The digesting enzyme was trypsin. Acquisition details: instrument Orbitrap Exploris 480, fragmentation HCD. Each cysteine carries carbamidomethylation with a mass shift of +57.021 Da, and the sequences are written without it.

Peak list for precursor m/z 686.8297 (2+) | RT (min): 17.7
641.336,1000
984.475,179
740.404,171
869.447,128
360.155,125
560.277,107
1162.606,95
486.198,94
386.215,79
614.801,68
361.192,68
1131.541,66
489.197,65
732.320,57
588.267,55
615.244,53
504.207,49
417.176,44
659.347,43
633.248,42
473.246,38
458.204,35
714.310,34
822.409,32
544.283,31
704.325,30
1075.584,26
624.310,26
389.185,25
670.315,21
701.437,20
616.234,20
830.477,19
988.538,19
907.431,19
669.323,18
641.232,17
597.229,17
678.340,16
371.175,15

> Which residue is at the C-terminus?
Arginine, R.

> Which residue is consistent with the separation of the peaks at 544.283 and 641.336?
The observed gap, 97.053, agrees with the residue mass of proline (P), 97.053.

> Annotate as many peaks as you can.
mz,ion
386.215,y3
473.246,y4
544.283,y5
641.336,y6
740.404,y7
869.447,y8
984.475,y9
1131.541,y10
614.801,y11++
389.185,b4
504.207,b5
633.248,b6
732.320,b7
624.310,y6-NH3
371.175,b4-H2O
486.198,b5-H2O
615.244,b6-H2O
714.310,b7-H2O
704.325,a7
360.155,internal PFD
417.176,internal GPFD
489.197,internal PFDE
588.267,internal PFDEV

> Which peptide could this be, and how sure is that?
#1 SGPFDEVPASPNR (0.99)

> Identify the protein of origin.
Homogentisate 1,2-dioxygenase (hmgA, Q1D8L9), residues 89 to 101.

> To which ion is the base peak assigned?
What appears at m/z 641.336 is y6, namely the last 6 residues (PASPNR), charge 1+.

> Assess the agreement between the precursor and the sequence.
Theoretical m/z = 686.8282, thus error = +2.2 ppm.

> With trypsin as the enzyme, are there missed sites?
The peptide contains none.